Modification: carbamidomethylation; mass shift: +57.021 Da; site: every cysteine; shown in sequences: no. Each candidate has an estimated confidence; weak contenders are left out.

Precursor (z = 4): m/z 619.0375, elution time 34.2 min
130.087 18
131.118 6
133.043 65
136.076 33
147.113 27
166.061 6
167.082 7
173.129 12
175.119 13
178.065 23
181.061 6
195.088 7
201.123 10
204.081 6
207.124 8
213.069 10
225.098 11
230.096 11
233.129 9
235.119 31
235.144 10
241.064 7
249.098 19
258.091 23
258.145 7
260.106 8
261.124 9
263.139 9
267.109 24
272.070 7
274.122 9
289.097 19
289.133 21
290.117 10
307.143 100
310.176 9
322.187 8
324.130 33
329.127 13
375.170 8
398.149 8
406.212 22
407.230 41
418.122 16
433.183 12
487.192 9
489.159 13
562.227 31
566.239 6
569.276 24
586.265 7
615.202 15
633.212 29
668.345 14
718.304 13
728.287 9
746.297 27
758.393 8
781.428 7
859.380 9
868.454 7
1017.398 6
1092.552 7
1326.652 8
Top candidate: CPCASGLLCQPHSHSLVYVCK, 99%
Mods: only the fixed ones | Elemental formula: C104H165N31O31S4 | Mass error: +1.5 ppm | From protein: Dickkopf-related protein 3 (DKK3, F6WE78) | Location: 383-403 | Taxon: Equus caballus | Residues the ladder does not order: C1-P2, S5-G6, C9-Q10, P11-H12, S13-H14
Interpreted peaks: 147.113 [y1], 307.143 [y2], 406.212 [y3], 569.276 [y4], 668.345 [y5], 781.428 [y6], 868.454 [y7], 1092.552 [y9], 1326.652 [y11], 258.091 [b2], 418.122 [b3], 489.159 [b4], 633.212 [b6], 746.297 [b7], 859.380 [b8], 130.087 [y1-17], 289.133 [y2-18], 290.117 [y2-17], 615.202 [b6-18], 728.287 [b7-18], 133.043 [a1], 230.096 [a2], 718.304 [a7], 173.129 [internal SL-28], 201.123 [internal SL], 207.124 [internal PH-28], 225.098 [internal HS], 235.119 [internal PH], 235.144 [internal VY-28], 258.145 [internal SGL], 260.106 [internal VC], 263.139 [internal VY], 274.122 [internal LC], 289.097 [internal CQ], 329.127 [internal PCA], 586.265 [internal PCASGL], 136.076 [imm. Y]

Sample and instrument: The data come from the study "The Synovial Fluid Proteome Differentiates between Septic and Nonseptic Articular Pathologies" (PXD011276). Sample: Equus caballus. Experimental condition: material: synovial fluid; health: healthy; collection: post mortem, abattoir; extract: ProteoMiner low-abundance protein enrichment, on-bead tryptic digest. Protease used: trypsin. MS/MS acquired on Q Exactive.